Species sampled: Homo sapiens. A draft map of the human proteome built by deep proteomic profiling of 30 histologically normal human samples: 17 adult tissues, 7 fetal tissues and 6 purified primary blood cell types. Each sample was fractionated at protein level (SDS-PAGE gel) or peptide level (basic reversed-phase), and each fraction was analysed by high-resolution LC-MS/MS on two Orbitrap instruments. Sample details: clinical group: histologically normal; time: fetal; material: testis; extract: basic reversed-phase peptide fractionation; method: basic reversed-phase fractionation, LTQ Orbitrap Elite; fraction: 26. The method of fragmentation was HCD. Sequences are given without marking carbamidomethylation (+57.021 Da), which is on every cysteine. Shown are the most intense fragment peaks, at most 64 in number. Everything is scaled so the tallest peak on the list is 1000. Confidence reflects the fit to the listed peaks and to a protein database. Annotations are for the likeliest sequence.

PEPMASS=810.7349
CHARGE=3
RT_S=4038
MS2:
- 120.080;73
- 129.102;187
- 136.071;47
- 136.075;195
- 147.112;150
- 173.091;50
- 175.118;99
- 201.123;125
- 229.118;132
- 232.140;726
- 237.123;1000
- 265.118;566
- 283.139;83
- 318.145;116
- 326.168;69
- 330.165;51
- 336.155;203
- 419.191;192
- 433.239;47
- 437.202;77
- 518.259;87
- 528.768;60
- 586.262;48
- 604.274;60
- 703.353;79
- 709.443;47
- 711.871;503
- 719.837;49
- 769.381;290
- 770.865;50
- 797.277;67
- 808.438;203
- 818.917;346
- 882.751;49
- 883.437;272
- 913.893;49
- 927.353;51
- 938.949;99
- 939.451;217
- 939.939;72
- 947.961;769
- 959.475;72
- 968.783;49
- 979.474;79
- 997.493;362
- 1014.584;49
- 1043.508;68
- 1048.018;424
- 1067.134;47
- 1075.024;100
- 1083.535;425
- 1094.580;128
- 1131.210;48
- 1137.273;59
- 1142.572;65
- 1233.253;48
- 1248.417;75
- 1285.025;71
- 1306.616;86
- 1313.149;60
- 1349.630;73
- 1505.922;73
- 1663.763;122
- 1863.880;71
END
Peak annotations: {"237.123": "a2", "947.961": "y17^2", "232.140": "y2", "265.118": "b2", "711.871": "y13^2", "1083.535": "y20^2", "1048.018": "y19^2", "997.493": "y18^2", "818.917": "y15^2", "769.381": "y14^2", "883.437": "y16^2", "939.451": "y17-17^2", "336.155": "b3", "808.438": "y7", "136.075": "imm Y", "419.191": "b4-18", "229.118": "internal VE", "201.123": "internal TV", "318.145": "b3-18", "1075.024": "y20-17^2", "938.949": "y17-18^2", "175.118": "y1", "518.259": "b5-18", "703.353": "y13-17^2", "437.202": "b4", "330.165": "internal TVE", "173.091": "internal AT"}
Possible peptides:
1. TYATVEEVDAAMNARPHKVDGR 99%
Chemical formula: C102H164N32O35S
Calculated mass: 2429.1758 Da
Intensity explained: 75%
Neutral mass: 2429.183 Da
Order taken from the database: T1-Y2, A10-R15, P16-D20